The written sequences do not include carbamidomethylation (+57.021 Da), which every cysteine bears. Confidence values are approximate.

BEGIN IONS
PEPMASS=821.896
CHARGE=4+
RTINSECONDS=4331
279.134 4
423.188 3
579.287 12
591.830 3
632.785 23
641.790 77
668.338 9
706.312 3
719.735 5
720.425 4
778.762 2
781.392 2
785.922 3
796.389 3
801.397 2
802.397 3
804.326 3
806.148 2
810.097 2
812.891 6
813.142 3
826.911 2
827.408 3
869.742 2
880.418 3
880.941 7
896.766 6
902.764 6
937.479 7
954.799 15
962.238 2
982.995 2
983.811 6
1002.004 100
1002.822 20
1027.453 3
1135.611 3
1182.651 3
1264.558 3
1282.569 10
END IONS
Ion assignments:
- 279.134: y2
- 423.188: y4
- 579.287: y5
- 880.418: y8
- 1027.453: y9
- 1282.569: y12
- 641.790: y12++
- 706.312: y13++
- 880.941: b16++
- 937.479: b17++
- 1002.004: b18++
- 668.338: b18+++
- 802.397: b22+++
- 869.742: b24+++
- 902.764: b25+++
- 954.799: b26+++
- 983.811: b27+++
- 1002.822: b28+++
- 1264.558: y12-H2O
- 632.785: y12-H2O++
Candidate peptides:
* NEATGGRYVPRAILM[+15.9949]DLEPGTM[+15.9949]DSVRSGPY, highly likely
Chemical formula: C139H222N40O48S2
Monoisotopic mass: 3283.5602 Da
Explained intensity: 83%
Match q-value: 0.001
Protein: Tubulin beta-1/beta-2 chain (TUBB1, P04690)
Residues: 52-81
Protein's organism: Chlamydomonas reinhardtii
Order taken from the database: N1-D16, P19-T21, D23-S24, P29-Y30

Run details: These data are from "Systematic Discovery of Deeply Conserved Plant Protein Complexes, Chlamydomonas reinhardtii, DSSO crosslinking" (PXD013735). The sample under study is from Chlamydomonas reinhardtii. Conditions of this sample: run type: fraction series; strain: UTEX 90; material: whole-cell native extract; treatment: DSSO crosslinking (0.5 mM, 1 hour); extract: size exclusion chromatography fraction of native extract; fraction: SEC fraction 19. Protease used: chymotrypsin. Run on Orbitrap Fusion Lumos, fragmented with CID.